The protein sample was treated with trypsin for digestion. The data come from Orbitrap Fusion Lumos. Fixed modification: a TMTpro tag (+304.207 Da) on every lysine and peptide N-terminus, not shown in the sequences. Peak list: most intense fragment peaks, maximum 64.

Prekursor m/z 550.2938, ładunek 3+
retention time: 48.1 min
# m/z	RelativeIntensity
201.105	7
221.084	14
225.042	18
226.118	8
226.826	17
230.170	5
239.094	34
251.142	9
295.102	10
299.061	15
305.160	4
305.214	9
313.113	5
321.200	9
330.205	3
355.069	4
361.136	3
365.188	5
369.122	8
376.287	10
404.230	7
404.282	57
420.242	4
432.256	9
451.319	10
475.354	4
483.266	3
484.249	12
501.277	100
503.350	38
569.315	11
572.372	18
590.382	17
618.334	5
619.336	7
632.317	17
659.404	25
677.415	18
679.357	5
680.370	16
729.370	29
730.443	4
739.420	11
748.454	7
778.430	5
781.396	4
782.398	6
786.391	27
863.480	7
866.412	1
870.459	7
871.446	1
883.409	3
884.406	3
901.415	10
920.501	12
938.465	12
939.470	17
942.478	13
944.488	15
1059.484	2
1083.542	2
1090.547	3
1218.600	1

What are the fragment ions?
501.277 is y4 | 251.142 is y4^2 | 632.317 is y5 +M | 729.370 is y6 +P | 365.188 is y6^2 | 786.391 is y7 +G | 901.415 is y8 +D | 1059.484 is y10 +SA | 404.282 is b1 +V | 503.350 is b2 +V | 590.382 is b3 +S | 677.415 is b4 +S | 748.454 is b5 +A | 863.480 is b6 +D | 920.501 is b7 +G | 483.266 is y4-H2O | 484.249 is y4-NH3 | 883.409 is y8-H2O | 572.372 is b3-H2O | 659.404 is b4-H2O | 730.443 is b5-H2O | 376.287 is a1 | 475.354 is a2 | 226.118 is PQ internal | 361.136 is SSAD internal | 305.214 is intact tag | 884.406 is y8-H2O isotope

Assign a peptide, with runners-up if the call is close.
VVSSADGPMPQTR
Reliability: 99%

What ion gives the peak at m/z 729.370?
Ion: y6. m/z: 729.370. Corresponds to the last 6 residues (PMPQTR), charge 1+.

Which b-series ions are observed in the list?
b1, b2, b3, b4, b5, b6 and b7.